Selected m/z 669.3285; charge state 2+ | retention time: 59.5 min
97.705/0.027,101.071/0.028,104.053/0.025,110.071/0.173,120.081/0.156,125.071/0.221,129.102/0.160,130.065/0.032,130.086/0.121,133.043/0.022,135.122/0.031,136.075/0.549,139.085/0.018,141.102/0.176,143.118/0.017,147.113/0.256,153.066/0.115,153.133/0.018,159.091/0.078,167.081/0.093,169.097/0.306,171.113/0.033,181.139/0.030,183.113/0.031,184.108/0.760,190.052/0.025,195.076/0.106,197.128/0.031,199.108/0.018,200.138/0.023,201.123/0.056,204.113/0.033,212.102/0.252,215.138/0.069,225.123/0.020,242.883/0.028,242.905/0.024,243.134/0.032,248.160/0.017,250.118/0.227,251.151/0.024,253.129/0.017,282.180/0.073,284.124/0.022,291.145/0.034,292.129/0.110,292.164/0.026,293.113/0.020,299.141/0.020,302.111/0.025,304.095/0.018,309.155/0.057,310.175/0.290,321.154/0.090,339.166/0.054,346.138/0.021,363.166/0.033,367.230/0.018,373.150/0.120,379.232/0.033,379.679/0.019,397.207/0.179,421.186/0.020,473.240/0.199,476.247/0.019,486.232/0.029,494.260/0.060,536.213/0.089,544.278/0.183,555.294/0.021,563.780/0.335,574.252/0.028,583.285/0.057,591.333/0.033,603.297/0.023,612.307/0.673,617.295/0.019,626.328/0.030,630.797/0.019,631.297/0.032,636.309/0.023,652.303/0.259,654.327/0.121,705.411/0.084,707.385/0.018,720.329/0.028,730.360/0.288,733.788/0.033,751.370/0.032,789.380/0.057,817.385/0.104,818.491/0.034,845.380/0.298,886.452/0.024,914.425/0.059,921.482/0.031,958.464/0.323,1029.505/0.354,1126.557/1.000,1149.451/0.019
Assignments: 147.113 = y1 +K, 310.175 = y2 +Y, 473.240 = y3 +Y, 544.278 = y4 +A, 730.360 = y5 +W, 845.380 = y6 +D, 958.464 = y7 +I, 1029.505 = y8 +A, 1126.557 = y9 +P, 563.780 = y9++, 612.307 = y10++ +P, 212.102 = b2 +NP, 309.155 = b3 +P, 129.102 = y1-H2O, 130.086 = y1-NH3, 292.164 = y2-H2O, 603.297 = y10-H2O++, 195.076 = b2-NH3, 291.145 = b3-H2O, 292.129 = b3-NH3, 363.166 = b4-NH3, 476.247 = b5-NH3, 184.108 = a2, 141.102 = PA-CO internal, 169.097 = PA internal, 282.180 = PAI internal, 302.111 = DW internal, 373.150 = DWA internal, 379.232 = PPAI internal, 397.207 = PAID internal, 421.186 = WAY internal, 486.232 = AIDW internal, 494.260 = PPAID internal, 536.213 = DWAY internal, 583.285 = PAIDW internal, 654.327 = PAIDWA internal, 136.075 = immonium Y, 159.091 = immonium W
Peptide call: NPPAIDWAYYK
ID confidence: 0.99
Next best: nothing close
PTMs: none | Share of listed intensity explained: 72% | Bonds covered: 10 of 10 | Source protein: ATP synthase peripheral stalk subunit d, mitochondrial (ATP5PD, O75947) | Taxon: Homo sapiens | Order taken from the database: none

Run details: Sample species: Homo sapiens. Experimental condition: strain: HCA2-hTert; material: primary fibroblasts; genotype: ATG7 knockout; treatment: heavy SILAC labeling (13C6 Arg, 13C6 Lys); time: 6 days of labeling; medium: SILAC MEM with 15% dialyzed FBS; setting: confluent quiescent culture. The data were collected using HCD fragmentation.